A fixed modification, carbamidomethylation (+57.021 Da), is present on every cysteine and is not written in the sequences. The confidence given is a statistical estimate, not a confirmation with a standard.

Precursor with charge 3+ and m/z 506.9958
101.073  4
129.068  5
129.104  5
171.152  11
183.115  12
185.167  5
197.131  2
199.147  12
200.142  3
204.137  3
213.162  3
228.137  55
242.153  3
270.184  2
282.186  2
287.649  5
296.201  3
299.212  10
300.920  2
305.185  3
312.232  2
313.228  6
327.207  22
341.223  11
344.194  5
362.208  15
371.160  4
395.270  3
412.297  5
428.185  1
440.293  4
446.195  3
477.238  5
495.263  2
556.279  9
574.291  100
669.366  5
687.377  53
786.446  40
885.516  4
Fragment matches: y2 at 204.137, b2 at 200.142, y1-H2O at 129.104, b2-NH3 at 183.115, b6-NH3++ at 282.186
Best match: AKPVIAIVGRPNVGK
Confidence: low, 60%
Measured neutral mass: 1517.966 Da

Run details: Experimental condition: material: bacterial cells; medium: meat simulation medium; time: exponential growth phase. The protease used was trypsin. The mass spectrometer used was Q Exactive HF-X, with HCD as the fragmentation method.